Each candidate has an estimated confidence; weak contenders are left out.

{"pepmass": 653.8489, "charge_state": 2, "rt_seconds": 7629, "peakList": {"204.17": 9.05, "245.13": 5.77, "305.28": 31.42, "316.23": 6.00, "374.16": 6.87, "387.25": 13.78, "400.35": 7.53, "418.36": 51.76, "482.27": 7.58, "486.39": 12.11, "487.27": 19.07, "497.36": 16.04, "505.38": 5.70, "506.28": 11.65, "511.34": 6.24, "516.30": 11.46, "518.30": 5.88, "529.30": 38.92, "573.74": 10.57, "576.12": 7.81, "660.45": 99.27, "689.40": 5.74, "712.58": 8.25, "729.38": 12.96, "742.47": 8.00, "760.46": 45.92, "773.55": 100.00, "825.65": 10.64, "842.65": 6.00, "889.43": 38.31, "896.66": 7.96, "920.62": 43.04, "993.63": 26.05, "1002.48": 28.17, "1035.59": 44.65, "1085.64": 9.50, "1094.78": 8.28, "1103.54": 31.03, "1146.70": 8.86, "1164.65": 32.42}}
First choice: AAEDFLLELTGK
How sure: 99%
Modified residues: none
Monoisotopic mass: 1305.6816 Da
Error: +1.2 ppm
Matched intensity: 78%
Bonds covered: 9 of 11
Source protein: Capsular polysaccharide synthesis enzyme Cap5F (capF, Q6MME1)
Protein positions: 109-120
Peak assignments: 204.17 is y2, 305.28 is y3, 418.36 is y4, 660.45 is y6, 773.55 is y7, 920.62 is y8, 1035.59 is y9, 518.30 is y9^2+, 1164.65 is y10, 387.25 is b4, 760.46 is b7, 889.43 is b8, 1002.48 is b9, 1103.54 is b10, 400.35 is y4-H2O, 529.30 is y5-H2O, 1146.70 is y10-H2O, 516.30 is b5-H2O, 742.47 is b7-H2O, 1085.64 is b10-H2O, 506.28 is a5

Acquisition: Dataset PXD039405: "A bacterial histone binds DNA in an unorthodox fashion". Sample conditions: organism: Bdellovibrio bacteriovorus; material: cells; extract: sucrose gradient top fraction (soluble cytosolic proteins); method: LTQ Orbitrap Velos, CID, 120 min stepped gradient. Protease used: trypsin. Ions fragmented via CID. Fragment tolerance: 0.5 m/z.